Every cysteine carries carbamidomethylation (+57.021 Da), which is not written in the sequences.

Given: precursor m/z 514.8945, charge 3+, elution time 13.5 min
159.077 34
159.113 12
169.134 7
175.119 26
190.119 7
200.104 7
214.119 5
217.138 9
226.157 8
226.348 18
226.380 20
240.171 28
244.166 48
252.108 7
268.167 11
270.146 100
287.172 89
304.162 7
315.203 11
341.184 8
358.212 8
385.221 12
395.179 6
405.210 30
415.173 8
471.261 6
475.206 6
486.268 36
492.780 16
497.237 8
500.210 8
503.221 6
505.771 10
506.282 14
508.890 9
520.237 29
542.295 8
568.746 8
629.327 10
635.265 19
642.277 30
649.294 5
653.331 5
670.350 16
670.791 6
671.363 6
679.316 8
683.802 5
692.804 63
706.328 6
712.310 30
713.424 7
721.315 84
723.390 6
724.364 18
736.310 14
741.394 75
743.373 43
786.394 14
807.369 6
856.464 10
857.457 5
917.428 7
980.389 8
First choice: TGTFREDTDDTER, almost certain, 99%
Mass error: +1.5 ppm
Intensity explained: 35%
Backbone bonds with an ion: 11 of 12
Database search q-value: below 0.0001
Protein: Ubiquitin carboxyl-terminal hydrolase 8 (USP8, P40818)
Location: 616-628
Organism: Homo sapiens
Neutral mass: 1541.662 Da
Residues whose order the peaks leave open: E6-D7
Peak labels: y1+ 175.119 | y2+ 304.162 | y3+ 405.210 | y4+ 520.237 | y5+ 635.265 | y6+ 736.310 | y8+ 980.389 | y9++ 568.746 | y10++ 642.277 | y11++ 692.804 | y12++ 721.315 | b2+ 159.077 | b7+ 807.369 | y4-NH3++ 252.108 | y11-H2O++ 683.802 | y12-H2O++ 712.310 | b7-H2O++ 395.179 | b9-H2O++ 503.221 | prec-H2O+++ 508.890

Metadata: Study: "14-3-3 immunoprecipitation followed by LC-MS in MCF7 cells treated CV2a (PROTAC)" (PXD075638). The sample was obtained from Homo sapiens. Recorded for this sample: strain: MCF7; material: cells; extract: pan-14-3-3 immunoprecipitation. Digestion was done with trypsin. The mass spectrometer used was Orbitrap Exploris 480, with HCD as the fragmentation method.